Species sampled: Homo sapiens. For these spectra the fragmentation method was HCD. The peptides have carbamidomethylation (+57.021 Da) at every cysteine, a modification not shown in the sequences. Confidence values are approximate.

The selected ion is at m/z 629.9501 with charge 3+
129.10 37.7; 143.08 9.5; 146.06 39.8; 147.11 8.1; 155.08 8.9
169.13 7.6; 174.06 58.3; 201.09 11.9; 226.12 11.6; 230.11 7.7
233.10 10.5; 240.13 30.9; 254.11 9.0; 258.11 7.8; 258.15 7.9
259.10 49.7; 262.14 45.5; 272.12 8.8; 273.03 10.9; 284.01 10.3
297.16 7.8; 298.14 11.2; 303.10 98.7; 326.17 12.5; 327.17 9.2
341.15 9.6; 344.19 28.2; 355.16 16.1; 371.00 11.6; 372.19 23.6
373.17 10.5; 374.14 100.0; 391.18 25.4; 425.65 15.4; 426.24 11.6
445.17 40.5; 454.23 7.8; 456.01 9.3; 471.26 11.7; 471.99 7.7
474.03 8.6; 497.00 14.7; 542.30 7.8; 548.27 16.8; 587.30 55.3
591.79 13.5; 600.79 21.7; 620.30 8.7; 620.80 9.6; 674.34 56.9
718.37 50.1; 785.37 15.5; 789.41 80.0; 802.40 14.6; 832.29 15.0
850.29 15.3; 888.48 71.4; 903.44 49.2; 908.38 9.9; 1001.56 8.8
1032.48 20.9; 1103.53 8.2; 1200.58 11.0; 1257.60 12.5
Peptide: [Acetyl]-MEAAADGPAETQSPVEKD, confident
Mods: acetylation on the N-terminus | Elemental formula: C77H122N20O33S | Stretches of unproven order: A5-D6, P14-V15, K17-D18
Explained peaks:
129.10 37.7 = n/a; 143.08 9.5 = internal AA; 146.06 39.8 = a1; 147.11 8.1 = n/a; 155.08 8.9 = internal GP
169.13 7.6 = n/a; 174.06 58.3 = b1; 201.09 11.9 = internal EA; 226.12 11.6 = internal GPA; 230.11 7.7 = internal TQ
233.10 10.5 = n/a; 240.13 30.9 = internal EK-H2O; 254.11 9.0 = internal EAA-H2O; 258.11 7.8 = internal AAD; 258.15 7.9 = internal EK
259.10 49.7 = n/a; 262.14 45.5 = y2; 272.12 8.8 = internal EAA; 273.03 10.9 = n/a; 284.01 10.3 = n/a
297.16 7.8 = n/a; 298.14 11.2 = internal PAE; 303.10 98.7 = b2; 326.17 12.5 = internal PVE; 327.17 9.2 = n/a
341.15 9.6 = internal ADGP; 344.19 28.2 = n/a; 355.16 16.1 = internal GPAE; 371.00 11.6 = n/a; 372.19 23.6 = n/a
373.17 10.5 = y3-H2O; 374.14 100.0 = b3; 391.18 25.4 = y3; 425.65 15.4 = n/a; 426.24 11.6 = n/a
445.17 40.5 = b4; 454.23 7.8 = n/a; 456.01 9.3 = n/a; 471.26 11.7 = n/a; 471.99 7.7 = n/a
474.03 8.6 = n/a; 497.00 14.7 = n/a; 542.30 7.8 = n/a; 548.27 16.8 = n/a; 587.30 55.3 = y5
591.79 13.5 = y11-H2O^2; 600.79 21.7 = y11^2; 620.30 8.7 = y12-H2O^2; 620.80 9.6 = y12-H2O^2 isotope; 674.34 56.9 = y6
718.37 50.1 = n/a; 785.37 15.5 = y7-NH3; 789.41 80.0 = n/a; 802.40 14.6 = y7; 832.29 15.0 = n/a
850.29 15.3 = n/a; 888.48 71.4 = n/a; 903.44 49.2 = y8; 908.38 9.9 = n/a; 1001.56 8.8 = n/a
1032.48 20.9 = y9; 1103.53 8.2 = y10; 1200.58 11.0 = y11; 1257.60 12.5 = y12